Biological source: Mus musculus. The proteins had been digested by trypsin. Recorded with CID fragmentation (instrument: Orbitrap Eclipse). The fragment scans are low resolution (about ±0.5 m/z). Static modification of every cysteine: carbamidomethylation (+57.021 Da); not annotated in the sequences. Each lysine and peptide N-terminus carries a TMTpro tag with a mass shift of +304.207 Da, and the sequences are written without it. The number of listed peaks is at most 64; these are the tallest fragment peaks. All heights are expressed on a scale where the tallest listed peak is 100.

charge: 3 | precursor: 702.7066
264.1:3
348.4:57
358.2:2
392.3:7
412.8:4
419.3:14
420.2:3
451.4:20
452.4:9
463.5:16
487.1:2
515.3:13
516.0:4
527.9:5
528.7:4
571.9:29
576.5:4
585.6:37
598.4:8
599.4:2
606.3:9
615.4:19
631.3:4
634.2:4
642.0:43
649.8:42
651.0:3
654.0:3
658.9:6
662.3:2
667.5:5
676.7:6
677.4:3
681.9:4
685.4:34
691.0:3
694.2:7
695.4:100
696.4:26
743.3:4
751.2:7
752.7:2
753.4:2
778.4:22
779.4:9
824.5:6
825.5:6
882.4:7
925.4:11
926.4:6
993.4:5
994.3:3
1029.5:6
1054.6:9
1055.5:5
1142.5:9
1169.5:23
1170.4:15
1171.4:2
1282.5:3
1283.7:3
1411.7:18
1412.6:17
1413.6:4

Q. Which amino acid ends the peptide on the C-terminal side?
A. Lysine, symbol K.

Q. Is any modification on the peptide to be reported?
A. The answer is no.

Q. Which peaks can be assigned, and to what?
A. y3 695.4, y3²⁺ 348.4, b8²⁺ 642.0, b7²⁺ 585.6, y3+i 696.4, b7 1169.5, b4 778.4, y1 451.4, b9 1411.7, b9+i 1412.6, b5²⁺ 463.5, b7+i 1170.4, b1 419.3, b5 925.4, b6 1054.6, b4+i 779.4, y2 598.4, b5+i 926.4, y4 824.5, b6²⁺ 527.9, b6+i 1055.5, y4²⁺ 412.8, b7-H2O²⁺ 576.5, b3 631.3, y3-H2O 677.4, b1+i 420.2, y2+i 599.4

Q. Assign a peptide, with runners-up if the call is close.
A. NPDFFEDLEPFK [0.99]

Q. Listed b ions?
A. b1, b3, b4, b5, b6, b7, b8 and b9.

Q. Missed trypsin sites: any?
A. Count: 0.

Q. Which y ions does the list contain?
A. y1, y2, y3 and y4.